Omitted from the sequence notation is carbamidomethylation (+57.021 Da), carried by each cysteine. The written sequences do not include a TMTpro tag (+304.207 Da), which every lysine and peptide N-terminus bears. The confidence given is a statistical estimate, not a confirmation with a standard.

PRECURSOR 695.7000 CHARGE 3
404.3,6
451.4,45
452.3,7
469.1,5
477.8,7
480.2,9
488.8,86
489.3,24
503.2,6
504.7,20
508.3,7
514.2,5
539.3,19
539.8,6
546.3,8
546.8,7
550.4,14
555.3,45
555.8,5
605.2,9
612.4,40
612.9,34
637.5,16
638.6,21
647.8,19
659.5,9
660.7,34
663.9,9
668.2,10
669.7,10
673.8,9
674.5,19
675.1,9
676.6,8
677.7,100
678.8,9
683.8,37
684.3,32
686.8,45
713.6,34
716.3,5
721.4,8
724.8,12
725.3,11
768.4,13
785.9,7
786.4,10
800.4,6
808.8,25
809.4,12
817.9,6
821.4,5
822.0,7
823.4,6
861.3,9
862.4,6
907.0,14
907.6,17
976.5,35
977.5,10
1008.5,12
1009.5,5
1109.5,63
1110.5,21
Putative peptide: DQM[+15.9949]QNATPNQSVK
Certainty: 99%
Close rivals: none found
Mass error: -1.7 ppm
Matched intensity: 41%
Backbone bonds with an ion: 7 of 12
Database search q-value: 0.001
Source protein: Putative lipoprotein (KY5_4782, A0A291QDC5)
Organism: Streptomyces formicae
Residues the ladder does not order: D1-Q4, N5-A6, P8-N9
Fragment assignments: {"y1": 451.4, "y1+i": 452.3, "y6^2": 488.8, "b6^2": 504.7, "y7^2": 539.3, "b7-18^2": 546.3, "y2": 550.4, "b7^2": 555.3, "y3": 637.5, "b9^2": 660.7, "b10^2": 724.8, "b11^2": 768.4, "b12^2": 817.9, "b4": 823.4, "y6": 976.5, "y6+i": 977.5, "b6": 1008.5, "b6+i": 1009.5, "b7": 1109.5, "b7+i": 1110.5}

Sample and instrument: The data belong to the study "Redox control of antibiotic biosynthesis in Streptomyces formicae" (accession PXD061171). The sample analysed here came from Streptomyces formicae. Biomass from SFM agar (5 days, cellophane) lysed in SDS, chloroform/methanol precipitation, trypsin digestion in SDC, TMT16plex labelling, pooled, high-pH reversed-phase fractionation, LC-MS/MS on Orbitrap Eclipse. Recorded for this sample: material: whole-cell biomass; medium: SFM agar; time: 5 days growth. Digestion: trypsin. MS2 spectra: CID, acquired on Orbitrap Eclipse. Fragment m/z values are accurate only to about 0.5.